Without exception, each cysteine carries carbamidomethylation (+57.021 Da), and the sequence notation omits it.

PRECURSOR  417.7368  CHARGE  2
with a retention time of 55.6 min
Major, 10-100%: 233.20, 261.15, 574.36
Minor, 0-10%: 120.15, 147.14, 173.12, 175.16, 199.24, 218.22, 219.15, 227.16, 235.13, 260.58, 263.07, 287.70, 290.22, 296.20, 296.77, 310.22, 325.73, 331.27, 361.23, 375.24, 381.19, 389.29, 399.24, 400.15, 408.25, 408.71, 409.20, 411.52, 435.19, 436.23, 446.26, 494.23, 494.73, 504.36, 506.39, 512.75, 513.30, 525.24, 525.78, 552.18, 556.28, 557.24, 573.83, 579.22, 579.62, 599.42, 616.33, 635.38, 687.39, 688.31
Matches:
* FLQDLAK (99%)
Chemical formula: C39H63N9O11
Precursor mass error: -6.8 ppm
Explained intensity: 73%
Source protein: Histidine kinase/HSP90-like ATPase domain-containing protein (AB1Y20_009262, A0AB34K0Z7)
Measured neutral mass: 833.459 Da
Order not shown by the fragments: none
Peak identities:
147.14	y1
218.22	y2
233.20	a2
261.15	b2
287.70	y5++
331.27	y3
389.29	b3
408.71	prec-H2O++
446.26	y4
556.28	y5-H2O
557.24	y5-NH3
574.36	y5
687.39	y6

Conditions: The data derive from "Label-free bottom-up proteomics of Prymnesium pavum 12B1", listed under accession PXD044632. The sample was obtained from Prymnesium parvum. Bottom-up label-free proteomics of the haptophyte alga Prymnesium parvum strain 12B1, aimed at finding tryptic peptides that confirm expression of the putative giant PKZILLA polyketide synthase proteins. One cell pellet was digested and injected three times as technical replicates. Sample details: strain: 12B1; material: lyophilized cell pellet; extract: tryptic peptides (urea/SDS lysate). Enzyme: trypsin. Mass spectrometer: Orbitrap Fusion. Fragmentation method: CID. The fragment scans are low resolution (about ±0.5 m/z).